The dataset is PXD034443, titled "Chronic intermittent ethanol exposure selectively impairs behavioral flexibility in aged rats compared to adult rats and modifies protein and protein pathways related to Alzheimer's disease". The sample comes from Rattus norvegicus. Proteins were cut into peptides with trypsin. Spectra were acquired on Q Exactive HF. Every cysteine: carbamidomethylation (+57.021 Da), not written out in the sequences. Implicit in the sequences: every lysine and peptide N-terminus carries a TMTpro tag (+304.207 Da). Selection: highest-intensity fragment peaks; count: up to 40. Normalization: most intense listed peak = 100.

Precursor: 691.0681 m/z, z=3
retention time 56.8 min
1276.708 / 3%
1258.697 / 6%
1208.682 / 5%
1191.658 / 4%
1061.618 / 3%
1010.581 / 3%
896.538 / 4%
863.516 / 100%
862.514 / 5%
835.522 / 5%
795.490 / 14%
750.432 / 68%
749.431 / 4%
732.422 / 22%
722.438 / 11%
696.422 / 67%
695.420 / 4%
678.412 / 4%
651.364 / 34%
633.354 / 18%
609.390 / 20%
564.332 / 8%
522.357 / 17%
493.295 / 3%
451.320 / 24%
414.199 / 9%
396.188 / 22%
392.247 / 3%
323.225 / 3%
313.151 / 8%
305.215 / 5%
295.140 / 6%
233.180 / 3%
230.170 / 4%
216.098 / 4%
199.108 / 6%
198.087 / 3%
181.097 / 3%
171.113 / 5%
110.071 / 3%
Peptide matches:
1. STASVLPTNTVSSAK (firm)
Modified residues: only the fixed ones | Molecular formula: C77[13C]14H157N19[15N]4O30 | Calculated mass: 2070.1818 Da | Mass error: +0.3 ppm | Share of listed intensity explained: 91% | Bonds covered: 13 of 14 | From protein: Myocardin related transcription factor B (Mrtfb, A0A8I6GJE3) | Neutral mass: 2070.182 Da | Order not shown by the fragments: P7-T8
Ion assignments: 451.320: y1, 522.357: y2, 609.390: y3, 696.422: y4, 795.490: y5, 896.538: y6, 1010.581: y7, 1208.682: y9, 392.247: b1, 493.295: b2, 564.332: b3, 651.364: b4, 750.432: b5, 863.516: b6, 1061.618: b8, 1276.708: b10, 678.412: y4-H2O, 1191.658: y9-NH3, 633.354: b4-H2O, 732.422: b5-H2O, 1258.697: b10-H2O, 722.438: a5, 835.522: a6, 171.113: int(PT-CO), 181.097: int(PT-H2O), 198.087: int(TN-H2O), 199.108: int(PT), 216.098: int(TN), 295.140: int(PTN-H2O), 313.151: int(PTN), 414.199: int(PTNT), 305.215: intact tag